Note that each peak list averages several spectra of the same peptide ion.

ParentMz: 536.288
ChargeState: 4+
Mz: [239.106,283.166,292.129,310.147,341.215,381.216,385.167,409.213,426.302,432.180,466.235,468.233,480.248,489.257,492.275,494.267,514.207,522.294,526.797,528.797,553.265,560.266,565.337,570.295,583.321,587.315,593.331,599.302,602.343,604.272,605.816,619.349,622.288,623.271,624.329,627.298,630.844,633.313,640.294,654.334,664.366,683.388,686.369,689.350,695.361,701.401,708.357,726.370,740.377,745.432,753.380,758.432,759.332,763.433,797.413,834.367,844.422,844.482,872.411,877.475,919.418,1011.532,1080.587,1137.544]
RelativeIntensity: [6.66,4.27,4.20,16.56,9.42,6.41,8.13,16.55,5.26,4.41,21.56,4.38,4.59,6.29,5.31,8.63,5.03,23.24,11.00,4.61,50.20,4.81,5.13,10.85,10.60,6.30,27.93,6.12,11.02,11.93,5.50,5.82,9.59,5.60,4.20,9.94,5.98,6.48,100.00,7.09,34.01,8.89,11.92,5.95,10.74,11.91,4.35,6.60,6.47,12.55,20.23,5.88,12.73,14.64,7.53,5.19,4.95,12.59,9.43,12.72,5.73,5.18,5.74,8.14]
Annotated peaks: 640.294 -> y(5); 553.265 -> y(4); 664.366 -> b(7); 593.331 -> b(6); 522.294 -> b(5); 466.235 -> y(3); 753.380 -> y(6); 310.147 -> b(3); 409.213 -> b(4); 763.433 -> b(8); 877.475 -> b(9); 745.432 -> b(8)-18; 686.369 -> b(14)-18^2; 695.361 -> b(14)^2; 622.288 -> y(5)-18; 1137.544 -> y(10); 385.167 -> int PASE; 239.106 -> b(2); 633.313 -> y(11)^2; 381.216 -> a(4); 630.844 -> b(13)^2; 623.271 -> y(5)-17; 565.337 -> a(6); 560.266 -> y(10)-18^2; 292.129 -> b(3)-18
Proposed peptide: THAVLAAVNKPASELSSYQR (very high)
Formula: C93H152N28O30; Calculated monoisotopic mass: 2141.1229 Da; Explained intensity: 61%; Bond coverage: 14 of 19

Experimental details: Taxon: Zea mays. Fragmentation technique: CID.